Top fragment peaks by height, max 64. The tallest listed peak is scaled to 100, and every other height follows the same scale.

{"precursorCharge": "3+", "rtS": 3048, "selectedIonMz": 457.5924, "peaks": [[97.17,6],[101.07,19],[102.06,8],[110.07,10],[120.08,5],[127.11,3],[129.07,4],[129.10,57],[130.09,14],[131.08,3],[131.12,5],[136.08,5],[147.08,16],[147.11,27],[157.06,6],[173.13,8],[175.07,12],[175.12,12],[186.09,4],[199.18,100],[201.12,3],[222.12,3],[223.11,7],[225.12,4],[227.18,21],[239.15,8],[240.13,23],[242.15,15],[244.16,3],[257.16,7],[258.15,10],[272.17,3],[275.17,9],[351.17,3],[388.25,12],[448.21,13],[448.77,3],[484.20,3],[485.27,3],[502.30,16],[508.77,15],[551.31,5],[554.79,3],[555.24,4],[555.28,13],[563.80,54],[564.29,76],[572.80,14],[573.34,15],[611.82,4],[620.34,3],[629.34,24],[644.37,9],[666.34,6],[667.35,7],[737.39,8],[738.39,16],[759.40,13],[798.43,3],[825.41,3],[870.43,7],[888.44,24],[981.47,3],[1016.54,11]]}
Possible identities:
1. LIQKEDAANLQK (prob. 99%)
Mods: none | Chemical formula: C59H103N17O20 | Theoretical neutral mass: 1369.7565 Da | Precursor mass error: -0.8 ppm | Intensity explained: 70% | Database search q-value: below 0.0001 | Source protein: Leucine-rich PPR motif-containing protein, mitochondrial (bsf, Q9VJ86) | Protein positions: 868-879 | Species: Drosophila melanogaster | Residues the ladder does not order: none
Assigned peaks: 101.07: imm(Q) | 102.06: imm(E) | 129.10: y1-H2O | 130.09: y1-NH3 | 147.11: y1 | 186.09: int. AN | 199.18: a2 | 227.18: b2 | 242.15: int. IQ | 257.16: y2-H2O | 258.15: y2-NH3 | 275.17: y2 | 388.25: y3 | 485.27: y4-NH3 | 502.30: y4 | 508.77: y9^2 | 563.80: y10-H2O^2 | 564.29: y10-NH3^2 | 572.80: y10^2 | 573.34: y5 | 620.34: y11-H2O^2 | 629.34: y11^2 | 644.37: y6 | 759.40: y7 | 798.43: b7 | 870.43: y8-H2O | 888.44: y8 | 1016.54: y9

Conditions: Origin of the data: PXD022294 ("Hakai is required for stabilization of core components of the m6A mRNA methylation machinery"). Biological source: Drosophila melanogaster. The sample: strain: S2R+; material: cells; genotype: control knockdown (lacZ dsRNA). Protein cleavage by trypsin. Acquired on Q Exactive Plus with HCD.